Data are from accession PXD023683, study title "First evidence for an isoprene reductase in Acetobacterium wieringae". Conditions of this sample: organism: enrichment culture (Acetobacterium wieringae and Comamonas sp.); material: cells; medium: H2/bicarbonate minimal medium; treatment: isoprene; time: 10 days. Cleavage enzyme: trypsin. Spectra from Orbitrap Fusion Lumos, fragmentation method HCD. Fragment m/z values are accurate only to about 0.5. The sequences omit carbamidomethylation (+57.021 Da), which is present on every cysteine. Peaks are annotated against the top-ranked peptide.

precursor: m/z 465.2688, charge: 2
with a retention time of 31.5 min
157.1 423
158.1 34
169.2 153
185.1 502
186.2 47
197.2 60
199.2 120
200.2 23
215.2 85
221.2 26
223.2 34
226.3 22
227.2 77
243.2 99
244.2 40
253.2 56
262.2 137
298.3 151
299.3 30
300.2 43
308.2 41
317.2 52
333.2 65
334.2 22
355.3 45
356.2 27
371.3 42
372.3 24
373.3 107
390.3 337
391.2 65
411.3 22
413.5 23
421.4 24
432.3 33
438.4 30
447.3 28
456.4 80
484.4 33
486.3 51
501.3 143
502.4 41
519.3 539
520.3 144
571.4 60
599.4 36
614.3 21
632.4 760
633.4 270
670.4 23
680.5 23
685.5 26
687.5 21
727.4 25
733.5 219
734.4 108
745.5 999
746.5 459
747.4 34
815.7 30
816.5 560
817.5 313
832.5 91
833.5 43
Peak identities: 262.2 is y2+, 333.2 is y3+, 390.3 is y4+, 519.3 is y5+, 632.4 is y6+, 745.5 is y7+, 816.5 is y8+, 185.1 is b2+, 298.3 is b3+, 411.3 is b4+, 501.3 is y5-H2O+, 614.3 is y6-H2O+, 727.4 is y7-H2O+, 157.1 is a2+, 373.3 is y4-NH3+ or y7++, 456.4 is parent-H2O++, 391.2 is y4+ M+1, 520.3 is y5+ M+1, 633.4 is y6+ M+1, 746.5 is y7+ M+1, 817.5 is y8+ M+1
Peptide call: LALLEGADK (99%)
Error: +0.1 ppm
Bond coverage: 7 of 8
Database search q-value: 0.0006
Order not shown by the fragments: D8-K9